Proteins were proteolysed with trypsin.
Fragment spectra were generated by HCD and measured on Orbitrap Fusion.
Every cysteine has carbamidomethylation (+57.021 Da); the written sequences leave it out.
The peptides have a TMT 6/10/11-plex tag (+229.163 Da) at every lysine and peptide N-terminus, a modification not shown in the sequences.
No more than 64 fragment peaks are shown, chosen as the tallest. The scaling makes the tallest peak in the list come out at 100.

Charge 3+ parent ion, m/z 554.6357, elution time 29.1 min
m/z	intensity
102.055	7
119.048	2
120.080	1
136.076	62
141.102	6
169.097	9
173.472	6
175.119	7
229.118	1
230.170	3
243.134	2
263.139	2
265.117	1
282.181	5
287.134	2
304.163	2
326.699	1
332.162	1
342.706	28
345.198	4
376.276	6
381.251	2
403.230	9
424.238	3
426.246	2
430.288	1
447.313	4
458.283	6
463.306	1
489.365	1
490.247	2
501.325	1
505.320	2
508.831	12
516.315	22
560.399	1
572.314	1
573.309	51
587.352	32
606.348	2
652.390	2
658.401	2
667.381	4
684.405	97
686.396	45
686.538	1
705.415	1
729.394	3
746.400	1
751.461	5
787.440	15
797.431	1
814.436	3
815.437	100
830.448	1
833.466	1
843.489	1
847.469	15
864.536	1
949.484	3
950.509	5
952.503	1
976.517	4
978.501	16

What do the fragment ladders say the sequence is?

Precursor m/z 554.6357, charge 3+, neutral mass 1660.885 Da.

We read the y series from the C-terminus, starting from water plus a proton (19.018):
y1 175.119: +156.101 = R
y2 304.163: +129.044 = E
y3 403.230: +99.067 = V
y4 516.315: +113.085 = L/I
y5 587.352: +71.037 = A
y6 684.405: +97.053 = P
y7 847.469: +163.064 = Y
y8 976.517: +129.048 = E
Going from the last y ion to the whole peptide (MH+): 685.38 = residues not identified by this step

Reading from the N-terminal end, the b series starts at a proton (1.007):
b1 345.198: +344.191 = D with the terminal +229.16
b2 458.283: +113.085 = L/I
b3 573.309: +115.026 = D
b4 686.396: +113.087 = L/I
b5 815.437: +129.041 = E
b6 978.501: +163.064 = Y

Matched peptide: DLDLEYPALVER. Calculated mass: 1660.887 Da. The mass differences alone cannot distinguish L from I.

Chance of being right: 0.99
What each peak is: [(175.119, "y1"), (304.163, "y2"), (403.230, "y3"), (516.315, "y4"), (587.352, "y5"), (684.405, "y6"), (342.706, "y6^2"), (847.469, "y7"), (424.238, "y7^2"), (976.517, "y8"), (345.198, "b1"), (458.283, "b2"), (573.309, "b3"), (686.396, "b4"), (815.437, "b5"), (978.501, "b6"), (287.134, "y2-NH3"), (667.381, "y6-NH3"), (830.448, "y7-NH3"), (797.431, "b5-H2O"), (430.288, "a2"), (658.401, "a4"), (787.440, "a5"), (950.509, "a6"), (141.102, "int PA-CO"), (169.097, "int PA"), (229.118, "int LD"), (243.134, "int LE"), (282.181, "int PAL"), (332.162, "int YPA"), (381.251, "int PALV"), (102.055, "imm E"), (136.076, "imm Y"), (230.170, "cleaved tag")]